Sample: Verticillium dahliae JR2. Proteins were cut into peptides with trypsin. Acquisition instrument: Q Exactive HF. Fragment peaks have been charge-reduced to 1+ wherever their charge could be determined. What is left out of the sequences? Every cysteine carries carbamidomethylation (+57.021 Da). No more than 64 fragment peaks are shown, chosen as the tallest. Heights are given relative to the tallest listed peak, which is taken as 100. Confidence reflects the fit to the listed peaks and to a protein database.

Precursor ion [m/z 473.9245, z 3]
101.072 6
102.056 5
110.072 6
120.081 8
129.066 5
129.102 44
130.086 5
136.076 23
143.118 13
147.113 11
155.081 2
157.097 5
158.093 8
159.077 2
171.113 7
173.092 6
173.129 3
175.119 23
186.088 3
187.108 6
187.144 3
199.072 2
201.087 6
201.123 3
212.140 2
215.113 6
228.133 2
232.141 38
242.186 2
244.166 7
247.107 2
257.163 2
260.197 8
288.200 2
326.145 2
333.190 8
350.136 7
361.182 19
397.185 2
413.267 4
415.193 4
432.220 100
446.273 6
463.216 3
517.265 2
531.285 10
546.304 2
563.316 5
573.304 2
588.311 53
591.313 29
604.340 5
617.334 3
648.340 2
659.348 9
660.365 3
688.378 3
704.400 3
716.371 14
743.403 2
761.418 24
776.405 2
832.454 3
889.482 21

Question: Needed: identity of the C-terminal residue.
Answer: It is arginine (R).

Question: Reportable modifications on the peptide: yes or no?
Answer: Negative.

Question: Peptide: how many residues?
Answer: 14 residues long.

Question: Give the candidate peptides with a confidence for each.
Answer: KLYGEIGAGVAEGR (99%)

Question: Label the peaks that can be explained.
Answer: 101.07 is int GA-CO | 102.06 is Imm-E | 129.07 is int GA | 129.10 is int GV-CO | 136.08 is Imm-Y | 143.12 is int IG-CO | 157.10 is int GV | 158.09 is y1-NH3 | 171.11 is int IG | 173.09 is int AE-CO | 175.12 is y1 | 186.09 is int GAG | 201.09 is int AE | 215.11 is y2-NH3 | 228.13 is int AGV | 232.14 is y2 | 242.19 is b2 | 350.14 is int YGE | 361.18 is y3 | 415.19 is y4-NH3 | 432.22 is y4 | 463.22 is int LYGE | 531.29 is y5 | 563.32 is a5 | 573.30 is b5-H2O | 588.31 is y6 | 591.31 is b5 | 659.35 is y7 | 704.40 is b6 | 716.37 is y8 | 743.40 is b7-H2O | 761.42 is b7 | 832.45 is b8 | 889.48 is b9

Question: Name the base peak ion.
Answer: Peak at m/z 432.220, assigned y4: the last 4 residues (AEGR), charge 1+.

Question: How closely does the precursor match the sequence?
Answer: The expected m/z is 473.9245, making the error -0.1 ppm.

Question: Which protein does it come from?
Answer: Multifunctional fusion protein (VDGE_03218, A0A444RJ62), residues 322 to 335; it is shared, with other genes numbering 1.